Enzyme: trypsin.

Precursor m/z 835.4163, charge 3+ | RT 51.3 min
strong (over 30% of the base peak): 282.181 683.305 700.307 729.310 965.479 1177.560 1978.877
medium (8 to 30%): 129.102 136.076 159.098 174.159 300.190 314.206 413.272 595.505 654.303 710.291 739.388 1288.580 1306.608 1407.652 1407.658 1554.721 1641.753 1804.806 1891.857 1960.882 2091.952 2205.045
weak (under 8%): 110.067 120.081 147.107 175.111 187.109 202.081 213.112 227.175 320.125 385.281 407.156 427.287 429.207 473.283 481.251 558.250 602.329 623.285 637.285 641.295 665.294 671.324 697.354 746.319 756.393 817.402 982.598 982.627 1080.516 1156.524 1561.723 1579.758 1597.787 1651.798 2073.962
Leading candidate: VSLLISSYSFTEPDPEHEGQLR - confident, 99%
Modified residues: none | Chemical formula: C111H170N28O38 | Calculated monoisotopic mass: 2503.2231 Da | Precursor mass error: +1.6 ppm | Explained intensity: 60% | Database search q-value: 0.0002 | Precursor neutral mass: 2503.227 Da | Order not shown by the fragments: V1-S2, P15-E16, G19-R22
Peak assignments: 1177.560: y10; 965.479: y8; 1978.877: y17; 282.181: b3-H2O; 2091.952: y18; 1641.753: y14; 1407.652: y12; 300.190: b3; 413.272: b4; 1306.608: y11; 1891.857: y16; 314.206: SLL internal; 1554.721: y13; 739.388: y6; 1960.882: y17-H2O; 136.076: imm(Y); 2205.045: y19; 1804.806: y15; 1288.580: y11-H2O; 187.109: b2; 227.175: LL internal; 385.281: a4; 473.283: y4; 120.081: imm(F); 602.329: y5; 1080.516: y9; 2073.962: y18-H2O